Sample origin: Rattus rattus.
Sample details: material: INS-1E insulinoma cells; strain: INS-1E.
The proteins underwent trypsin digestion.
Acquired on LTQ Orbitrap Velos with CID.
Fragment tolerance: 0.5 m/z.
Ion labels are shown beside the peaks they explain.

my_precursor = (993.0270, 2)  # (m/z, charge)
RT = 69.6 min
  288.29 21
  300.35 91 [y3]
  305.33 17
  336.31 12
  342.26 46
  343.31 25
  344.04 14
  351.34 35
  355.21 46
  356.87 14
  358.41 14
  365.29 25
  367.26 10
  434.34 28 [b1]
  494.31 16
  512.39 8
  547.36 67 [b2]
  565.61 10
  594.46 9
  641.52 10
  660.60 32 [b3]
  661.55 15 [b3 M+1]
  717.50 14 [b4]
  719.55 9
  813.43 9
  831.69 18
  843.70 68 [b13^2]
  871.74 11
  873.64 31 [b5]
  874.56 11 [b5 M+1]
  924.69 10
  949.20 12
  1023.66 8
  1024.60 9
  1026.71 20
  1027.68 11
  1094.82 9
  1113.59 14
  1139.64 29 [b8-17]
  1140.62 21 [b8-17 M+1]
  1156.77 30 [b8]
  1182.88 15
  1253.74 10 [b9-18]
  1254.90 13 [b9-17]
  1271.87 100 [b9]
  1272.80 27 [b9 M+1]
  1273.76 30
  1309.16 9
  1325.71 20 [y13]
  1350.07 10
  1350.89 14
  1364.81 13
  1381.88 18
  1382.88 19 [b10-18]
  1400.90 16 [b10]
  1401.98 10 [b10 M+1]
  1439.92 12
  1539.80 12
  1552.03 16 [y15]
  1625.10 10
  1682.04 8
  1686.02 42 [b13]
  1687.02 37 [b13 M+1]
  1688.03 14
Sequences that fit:
1. [iTRAQ8plex]-ELLGRGPEDEIGDPLA: near certain
Modified residues: an iTRAQ 8-plex tag on the N-terminus
From protein: Prolow-density lipoprotein receptor-related protein 1 (Lrp1, G3V928)
Protein positions: 4530-4545
Precursor neutral mass: 1984.039 Da
Order taken from the database: G6-E8, I11-D13, P14-A16